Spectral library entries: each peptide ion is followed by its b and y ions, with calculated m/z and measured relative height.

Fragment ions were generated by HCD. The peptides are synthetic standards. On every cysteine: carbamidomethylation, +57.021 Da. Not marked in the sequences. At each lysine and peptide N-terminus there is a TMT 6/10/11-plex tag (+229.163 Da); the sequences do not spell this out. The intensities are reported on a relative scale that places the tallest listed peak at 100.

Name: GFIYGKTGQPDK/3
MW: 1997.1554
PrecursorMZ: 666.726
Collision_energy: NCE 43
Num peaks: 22
287.192 52 b1
294.681 1 y3(2+)
376.276 100 y1
434.260 73 b2
491.303 8 y2
547.344 35 b3
562.847 4 b6(2+)
588.355 52 y3
613.371 2 b7(2+)
641.882 3 b8(2+)
644.885 2 y8(2+)
705.911 4 b9(2+)
710.407 15 b4
716.414 1 y4
726.417 3 y9(2+)
767.429 8 b5
773.435 7 y5
782.959 1 y10(2+)
811.951 3 b11(2+)
856.493 1 y11(2+)
874.483 7 y6
1225.734 2 b7

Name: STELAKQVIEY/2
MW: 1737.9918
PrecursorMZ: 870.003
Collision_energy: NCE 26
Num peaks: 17
317.202 3 b1
418.250 2 b2
544.839 8 b6(2+)
547.292 7 b3
608.869 20 b7(2+)
658.403 61 b8(2+)
660.377 7 b4
714.945 81 b9(2+)
731.414 5 b5
779.466 100 b10(2+)
1008.593 7 y6
1079.630 7 y7
1088.672 2 b6
1192.714 7 y8
1216.730 2 b7
1321.756 4 y9
1422.804 5 y10

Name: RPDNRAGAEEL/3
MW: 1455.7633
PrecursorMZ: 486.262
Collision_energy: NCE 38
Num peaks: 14
132.102 50 y1
193.639 15 b1(2+)
261.145 1 y2
299.679 100 b3(2+)
356.701 4 b4(2+)
386.271 8 b1
434.751 7 b5(2+)
498.780 7 b7(2+)
534.299 12 b8(2+)
598.351 19 b3
598.820 50 b9(2+)
663.342 30 b10(2+)
859.427 20 y8
1071.506 3 y10

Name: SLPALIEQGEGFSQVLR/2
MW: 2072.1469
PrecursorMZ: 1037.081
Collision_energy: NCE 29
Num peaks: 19
175.119 15 y1
317.202 38 b1
430.286 100 b2
598.376 23 b4
711.460 31 b5
806.452 23 y7
822.441 8 y15(2+)
824.544 23 b6
953.587 15 b7
992.516 15 y9
1081.646 8 b8
1120.575 23 y10
1249.617 31 y11
1267.710 8 b10
1362.701 31 y12
1475.785 15 y13
1546.822 8 y14
1643.875 100 y15
1756.959 8 y16